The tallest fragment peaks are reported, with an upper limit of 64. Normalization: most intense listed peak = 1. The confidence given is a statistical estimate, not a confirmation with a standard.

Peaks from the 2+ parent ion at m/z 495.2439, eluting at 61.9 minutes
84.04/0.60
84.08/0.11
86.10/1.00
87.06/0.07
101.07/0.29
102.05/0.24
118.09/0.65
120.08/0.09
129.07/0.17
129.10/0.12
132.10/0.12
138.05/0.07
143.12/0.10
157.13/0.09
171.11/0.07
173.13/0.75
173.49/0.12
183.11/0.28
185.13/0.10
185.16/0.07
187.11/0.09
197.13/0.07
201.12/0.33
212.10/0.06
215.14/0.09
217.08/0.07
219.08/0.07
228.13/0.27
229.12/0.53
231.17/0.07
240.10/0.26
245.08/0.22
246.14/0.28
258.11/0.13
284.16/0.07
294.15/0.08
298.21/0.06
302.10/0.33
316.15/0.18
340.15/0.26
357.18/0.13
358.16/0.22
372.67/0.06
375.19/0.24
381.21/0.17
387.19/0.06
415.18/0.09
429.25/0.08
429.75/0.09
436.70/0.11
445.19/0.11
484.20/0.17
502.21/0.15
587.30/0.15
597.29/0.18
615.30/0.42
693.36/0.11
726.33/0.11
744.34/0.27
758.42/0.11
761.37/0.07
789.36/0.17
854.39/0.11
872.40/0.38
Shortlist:
1. SLDEGIEQV - 0.99
Molecular formula: C41H68N10O18
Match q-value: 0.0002
Protein: MIT domain-containing protein 1 (MITD1, Q8WV92)
Residues: 156-164
Observed mass: 988.473 Da
Annotated peaks: y1 (118.09) | y2 (246.14) | y3 (375.19) | y7 (789.36) | b2 (201.12) | b3 (316.15) | b4 (445.19) | b5 (502.21) | b6 (615.30) | b7 (744.34) | b8 (872.40) | y2-H2O (228.13) | y2-NH3 (229.12) | y3-H2O (357.18) | y3-NH3 (358.16) | b2-H2O (183.11) | b5-H2O (484.20) | b6-H2O (597.29) | b7-H2O (726.33) | b8-H2O (854.39) | a2 (173.13) | a6 (587.30) | internal-GI-CO (143.12) | internal-GI (171.11) | internal-DE-CO (217.08) | internal-EQ-H2O (240.10) | internal-DE (245.08) | internal-EQ (258.11) | internal-DEG (302.10) | internal-LDEG (415.18) | E-H2O immonium (84.04) | L/I immonium (86.10) | Q immonium (101.07) | E immonium (102.05)

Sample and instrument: Sample species: Homo sapiens. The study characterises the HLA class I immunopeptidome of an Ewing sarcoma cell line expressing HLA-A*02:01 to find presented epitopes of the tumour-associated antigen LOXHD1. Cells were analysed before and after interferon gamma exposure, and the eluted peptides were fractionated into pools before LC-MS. Sample details: run type: fraction series; strain: SK-N-MC expressing HLA-A*02:01; material: cells; health: Ewing sarcoma; treatment: interferon gamma; dose: 100 IU/mL; time: 24 h; extract: HLA class I peptides (bb7.2 immunoprecipitation); fraction: 5. No digest: the peptides were measured without adding a protease. The measurements used Orbitrap Fusion as the mass spectrometer and HCD for fragmentation.